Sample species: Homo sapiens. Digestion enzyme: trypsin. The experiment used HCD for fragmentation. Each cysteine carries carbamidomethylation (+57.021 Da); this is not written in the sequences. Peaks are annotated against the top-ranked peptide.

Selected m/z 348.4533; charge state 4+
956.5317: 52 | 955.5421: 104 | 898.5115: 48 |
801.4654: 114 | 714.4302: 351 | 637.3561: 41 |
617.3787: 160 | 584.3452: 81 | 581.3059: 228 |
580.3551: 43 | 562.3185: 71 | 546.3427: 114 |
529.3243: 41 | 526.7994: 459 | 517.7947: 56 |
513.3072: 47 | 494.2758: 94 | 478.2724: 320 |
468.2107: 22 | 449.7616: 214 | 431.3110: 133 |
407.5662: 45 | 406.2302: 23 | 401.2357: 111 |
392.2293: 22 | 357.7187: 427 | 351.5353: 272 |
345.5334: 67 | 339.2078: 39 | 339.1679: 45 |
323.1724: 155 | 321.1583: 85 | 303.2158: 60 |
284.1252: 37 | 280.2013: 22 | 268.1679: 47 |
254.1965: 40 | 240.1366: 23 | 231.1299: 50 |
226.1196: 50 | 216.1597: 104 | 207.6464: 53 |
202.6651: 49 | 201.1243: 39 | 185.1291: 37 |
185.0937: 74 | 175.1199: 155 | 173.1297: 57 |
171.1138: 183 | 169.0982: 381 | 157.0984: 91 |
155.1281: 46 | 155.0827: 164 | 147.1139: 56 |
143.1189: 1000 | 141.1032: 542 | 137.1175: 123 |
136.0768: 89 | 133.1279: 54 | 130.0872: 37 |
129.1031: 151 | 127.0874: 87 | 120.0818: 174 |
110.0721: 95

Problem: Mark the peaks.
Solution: 175.1199 -> y1, 303.2158 -> y2, 431.3110 -> y3, 216.1597 -> y3++, 546.3427 -> y4, 617.3787 -> y5, 714.4302 -> y6, 357.7187 -> y6++, 801.4654 -> y7, 401.2357 -> y7++, 898.5115 -> y8, 449.7616 -> y8++, 955.5421 -> y9, 478.2724 -> y9++, 526.7994 -> y10++, 351.5353 -> y10+++, 562.3185 -> y11++, 407.5662 -> y12+++, 171.1138 -> b2, 268.1679 -> b3, 339.2078 -> b4, 406.2302 -> b13+++, 207.6464 -> y3-NH3++, 392.2293 -> y7-H2O++, 517.7947 -> y10-H2O++, 143.1189 -> a2, 127.0874 -> internal PG-CO, 141.1032 -> internal PA-CO, 155.0827 -> internal PG, 157.0984 -> internal PS-CO, 169.0982 -> internal PA, 185.0937 -> internal PS, 226.1196 -> internal APG, 284.1252 -> internal PAD, 323.1724 -> internal PAPG, 339.1679 -> internal PGPS, 468.2107 -> internal PSPAD

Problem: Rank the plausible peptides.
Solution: GLPAPGPSPADKKR
Estimated probability: 99%
Competing matches: none

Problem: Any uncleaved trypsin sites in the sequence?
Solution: 2 skipped, after K12 and K13.

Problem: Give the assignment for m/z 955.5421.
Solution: For m/z 955.5421, the assignment is y9: the last 9 residues (GPSPADKKR), charge 1+.

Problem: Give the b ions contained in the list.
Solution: b2, b3, b4 and b13.

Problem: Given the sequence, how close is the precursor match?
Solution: Since the calculated m/z is 348.4505, the error works out to +8.1 ppm.